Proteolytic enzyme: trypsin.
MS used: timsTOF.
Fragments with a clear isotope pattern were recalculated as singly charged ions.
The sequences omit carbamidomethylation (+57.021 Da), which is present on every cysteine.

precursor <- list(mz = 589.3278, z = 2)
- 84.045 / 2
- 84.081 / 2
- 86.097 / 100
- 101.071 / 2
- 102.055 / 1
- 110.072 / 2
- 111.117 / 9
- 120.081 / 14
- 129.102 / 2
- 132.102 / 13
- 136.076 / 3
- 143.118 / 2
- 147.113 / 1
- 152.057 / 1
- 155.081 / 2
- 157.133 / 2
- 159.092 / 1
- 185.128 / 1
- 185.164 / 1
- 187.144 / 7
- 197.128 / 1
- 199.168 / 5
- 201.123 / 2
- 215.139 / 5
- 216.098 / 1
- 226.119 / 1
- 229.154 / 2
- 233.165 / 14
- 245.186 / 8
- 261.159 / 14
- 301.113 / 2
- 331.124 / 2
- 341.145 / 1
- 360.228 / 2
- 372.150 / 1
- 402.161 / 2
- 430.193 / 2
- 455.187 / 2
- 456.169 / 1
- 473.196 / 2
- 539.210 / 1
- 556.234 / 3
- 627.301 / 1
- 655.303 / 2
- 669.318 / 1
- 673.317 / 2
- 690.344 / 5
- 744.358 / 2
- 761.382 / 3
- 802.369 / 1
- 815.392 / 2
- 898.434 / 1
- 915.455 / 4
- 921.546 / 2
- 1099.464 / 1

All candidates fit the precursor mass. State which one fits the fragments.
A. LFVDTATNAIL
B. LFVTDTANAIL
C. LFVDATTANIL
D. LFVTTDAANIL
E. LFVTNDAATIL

LFVTNDAATIL (E).

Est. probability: 99%
What each peak is: 86.097 = immonium L/I, 120.081 = immonium F, 132.102 = y1+, 187.144 = int(TI-CO), 197.128 = int(TI-H2O), 201.123 = int(VT), 215.139 = int(TI), 216.098 = int(TN), 233.165 = a2+, 245.186 = y2+, 261.159 = b2+, 301.113 = int(NDA), 331.124 = int(TND), 360.228 = b3+, 372.150 = int(NDAA), 402.161 = int(TNDA), 430.193 = int(VTND), 673.317 = b6-NH3+, 690.344 = b6+, 744.358 = b7-NH3+, 761.382 = b7+, 815.392 = b8-NH3+, 915.455 = b9-H2O+